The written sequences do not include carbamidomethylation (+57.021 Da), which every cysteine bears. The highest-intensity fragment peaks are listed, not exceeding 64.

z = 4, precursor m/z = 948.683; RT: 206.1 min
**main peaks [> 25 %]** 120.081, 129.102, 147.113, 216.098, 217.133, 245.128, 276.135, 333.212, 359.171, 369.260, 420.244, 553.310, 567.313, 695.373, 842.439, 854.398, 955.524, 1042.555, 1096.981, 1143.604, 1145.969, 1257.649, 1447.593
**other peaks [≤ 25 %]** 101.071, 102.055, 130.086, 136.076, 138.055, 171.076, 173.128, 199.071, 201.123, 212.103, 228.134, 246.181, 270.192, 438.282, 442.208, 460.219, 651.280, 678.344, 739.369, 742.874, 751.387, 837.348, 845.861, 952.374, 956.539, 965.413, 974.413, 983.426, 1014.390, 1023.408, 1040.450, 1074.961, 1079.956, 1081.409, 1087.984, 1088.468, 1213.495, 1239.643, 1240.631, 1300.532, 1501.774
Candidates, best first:
  RIVS(ph)DGEDEDDSFKDTSSINPFNTSLFQFSSVK | 0.99
Modifications: phosphorylation on S4
Elemental formula: C161H244N41O63P
Monoisotopic mass: 3790.6887 Da
Protein's organism: Homo sapiens
Neutral mass: 3790.703 Da
Annotated peaks: 147.113 y1, 246.181 y2, 333.212 y3, 420.244 y4, 567.313 y5, 695.373 y6, 842.439 y7, 955.524 y8, 1042.555 y9, 1143.604 y10, 1257.649 y11, 1501.774 y13, 751.387 y13++, 270.192 b2, 369.260 b3, 651.280 b5, 837.348 b7, 952.374 b8, 1081.409 b9, 1145.969 b20++, 129.102 y1-H2O, 130.086 y1-NH3, 678.344 y6-NH3, 1239.643 y11-H2O, 742.874 y13-NH3++, 438.282 b4-H3PO4, 553.310 b5-H3PO4, 739.369 b7-H3PO4, 854.398 b8-H3PO4, 1213.495 b11-H3PO4, 1300.532 b12-H3PO4, 1447.593 b13-H3PO4, 845.861 b15-H3PO4++, 1023.408 b18-H2O++, 1096.981 b20-H3PO4++, 173.128 internal-SI-CO, 201.123 internal-SI, 212.103 internal-NP, 216.098 internal-NT, 217.133 internal-PF-CO, 228.134 internal-IN, 245.128 internal-PF, 276.135 internal-FQ, 359.171 internal-NPF, 460.219 internal-PFNT, 101.071 imm(Q), 102.055 imm(E), 120.081 imm(F)

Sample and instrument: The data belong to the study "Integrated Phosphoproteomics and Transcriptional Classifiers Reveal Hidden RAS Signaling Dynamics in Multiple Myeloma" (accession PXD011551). The sample was prepared from Homo sapiens. enzyme=trypsin. The mass spectrometer used was Q Exactive Plus, with HCD as the fragmentation method.